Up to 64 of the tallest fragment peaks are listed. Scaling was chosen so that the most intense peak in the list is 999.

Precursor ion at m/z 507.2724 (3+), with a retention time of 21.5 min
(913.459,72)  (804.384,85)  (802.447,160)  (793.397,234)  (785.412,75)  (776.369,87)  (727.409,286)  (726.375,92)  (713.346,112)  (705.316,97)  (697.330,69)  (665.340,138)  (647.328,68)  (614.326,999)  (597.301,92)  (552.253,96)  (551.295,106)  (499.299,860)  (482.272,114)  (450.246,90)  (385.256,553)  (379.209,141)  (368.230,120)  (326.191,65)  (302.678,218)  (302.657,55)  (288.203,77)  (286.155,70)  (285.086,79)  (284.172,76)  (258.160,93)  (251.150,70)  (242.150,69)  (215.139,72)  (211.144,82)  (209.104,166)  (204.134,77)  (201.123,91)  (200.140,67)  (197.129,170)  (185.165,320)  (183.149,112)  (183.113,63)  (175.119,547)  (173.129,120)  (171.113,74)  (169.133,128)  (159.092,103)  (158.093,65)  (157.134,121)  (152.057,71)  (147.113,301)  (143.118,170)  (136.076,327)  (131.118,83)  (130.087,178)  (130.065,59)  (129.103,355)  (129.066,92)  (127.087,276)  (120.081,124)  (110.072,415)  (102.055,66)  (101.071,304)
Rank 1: LQHATNQLDNPIR
Certainty: 99%
Precursor error: +3.3 ppm
Backbone bonds with an ion: 11 of 12
Order not shown by the fragments: L1-Q2
Assigned peaks: immonium Q (101.071), immonium H (110.072), y1-NH3 (158.093), y1 (175.119), int. PI-CO (183.149), int. HA (209.104), int. PI (211.144), b2 (242.150), y2 (288.203), y3-NH3 (368.230), b3 (379.209), y3 (385.256), b4 (450.246), y4-NH3 (482.272), y4 (499.299), b5 (551.295), y5-NH3 (597.301), y5 (614.326), b6-H2O (647.328), b6 (665.340), y6 (727.409), b7-NH3 (776.369), b7 (793.397)

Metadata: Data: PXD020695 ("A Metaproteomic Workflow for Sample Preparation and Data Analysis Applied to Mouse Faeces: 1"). The sample: organism: mouse gut metagenome; material: faeces. Protein cleavage by trypsin. Instrument used: Q Exactive HF. Fragmentation used: HCD.